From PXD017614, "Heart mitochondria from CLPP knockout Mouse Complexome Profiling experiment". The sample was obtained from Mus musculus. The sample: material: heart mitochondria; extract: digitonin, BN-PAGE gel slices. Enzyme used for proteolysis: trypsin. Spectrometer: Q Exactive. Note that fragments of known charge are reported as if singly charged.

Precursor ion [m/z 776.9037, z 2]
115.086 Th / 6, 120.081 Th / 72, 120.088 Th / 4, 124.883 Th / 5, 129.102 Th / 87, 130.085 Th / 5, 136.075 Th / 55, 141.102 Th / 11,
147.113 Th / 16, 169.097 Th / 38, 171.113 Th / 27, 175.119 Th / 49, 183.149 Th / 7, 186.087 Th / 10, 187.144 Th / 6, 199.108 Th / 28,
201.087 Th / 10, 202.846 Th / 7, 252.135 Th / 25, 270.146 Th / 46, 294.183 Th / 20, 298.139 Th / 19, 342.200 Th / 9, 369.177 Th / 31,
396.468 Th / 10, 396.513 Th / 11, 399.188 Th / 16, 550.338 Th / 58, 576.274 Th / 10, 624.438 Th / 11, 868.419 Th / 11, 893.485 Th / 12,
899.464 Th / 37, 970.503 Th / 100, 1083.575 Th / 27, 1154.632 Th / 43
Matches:
- TPAEALASFDYIVR (firm, 99%)
Calculated monoisotopic mass: 1551.7933 Da
Error: -0.3 ppm
Explained intensity: 74%
Bond coverage: 8 of 13
Order taken from the database: T1-P2, S8-D10, Y11-V13
Interpreted peaks:
175.119: y1
550.338: y4
899.464: y7
970.503: y8
1083.575: y9
1154.632: y10
199.108: b2
270.146: b3
399.188: b4
252.135: b3-H2O
171.113: a2
141.102: internal-PA-CO
169.097: internal-PA
201.087: internal-AE
298.139: internal-PAE
369.177: internal-PAEA
120.081: immonium F
136.075: immonium Y